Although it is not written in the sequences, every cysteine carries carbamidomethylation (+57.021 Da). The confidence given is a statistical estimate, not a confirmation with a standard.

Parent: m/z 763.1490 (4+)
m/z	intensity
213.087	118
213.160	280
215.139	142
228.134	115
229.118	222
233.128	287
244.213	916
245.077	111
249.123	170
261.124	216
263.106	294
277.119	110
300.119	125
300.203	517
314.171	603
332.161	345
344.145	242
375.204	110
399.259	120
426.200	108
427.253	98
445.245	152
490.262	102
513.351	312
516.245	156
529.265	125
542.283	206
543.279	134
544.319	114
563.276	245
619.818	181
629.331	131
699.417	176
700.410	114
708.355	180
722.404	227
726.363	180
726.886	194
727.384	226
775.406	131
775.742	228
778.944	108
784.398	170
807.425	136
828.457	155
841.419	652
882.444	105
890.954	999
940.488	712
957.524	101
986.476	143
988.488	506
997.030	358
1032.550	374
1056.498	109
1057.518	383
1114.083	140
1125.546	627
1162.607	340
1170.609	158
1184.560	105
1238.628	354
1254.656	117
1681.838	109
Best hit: VVDIDPSPYALVVNDTIIHCEGEPIKR (prob. 99%)
Modifications: only the fixed ones | Chemical formula: C135H217N35O43S | Calculated monoisotopic mass: 3048.5590 Da | Error: +2.6 ppm | Explained intensity: 76% | Source protein: Cdc48-like protein, putative (EHI_176970, C4LY22) | Residues: 165-191 | Taxon: Entamoeba histolytica | Precursor neutral mass: 3048.567 Da | Order taken from the database: V1-D3, P6-S7, T16-I17, G22-E23, P24-R27
Fragment ions: 513.351 (y(4)), 699.417 (y(6) +GE), 828.457 (y(7) +E), 988.488 (y(8) +C), 1125.546 (y(9) +H), 563.276 (y(9)++), 1238.628 (y(10) +I), 619.818 (y(10)++), 726.886 (y(12)++ +TI), 784.398 (y(13)++ +D), 1681.838 (y(14) +N), 841.419 (y(14)++), 890.954 (y(15)++ +V), 940.488 (y(16)++ +V), 997.030 (y(17)++ +L), 1032.550 (y(18)++ +A), 1114.083 (y(19)++ +Y), 1162.607 (y(20)++ +P), 775.406 (y(20)+++), 1254.656 (y(22)++ +PS), 314.171 (b(3) +VVD), 427.253 (b(4) +I), 542.283 (b(5) +D), 726.363 (b(7) +PS), 986.476 (b(9) +PY), 1057.518 (b(10) +A), 1170.609 (b(11) +L), 882.444 (y(15)-NH3++), 708.355 (b(7)-H2O), 399.259 (a(4)), 213.087 (DP internal), 213.160 (LV internal), 215.139 (TI internal), 229.118 (DI internal), 233.128 (PY-CO internal), 261.124 (PY internal), 300.119 (DPS internal), 332.161 (PYA internal), 344.145 (DID internal), 445.245 (PYAL internal), 516.245 (PSPYA internal), 629.331 (PSPYAL internal), 727.384 (y(12)++ isotope), 775.742 (y(20)+++ isotope)

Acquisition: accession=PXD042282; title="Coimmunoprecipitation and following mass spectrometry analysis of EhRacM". Sample source (organism): Entamoeba histolytica HM-1:IMSS. Sample details: strain: HM-1:IMSS; material: trophozoites; genotype: empty vector (pEhEx-HA mock); treatment: DSP crosslinking; medium: BIS medium; extract: anti-HA co-immunoprecipitation eluate. Digestion of the proteins employed trypsin. Instrument used: Orbitrap Fusion Lumos.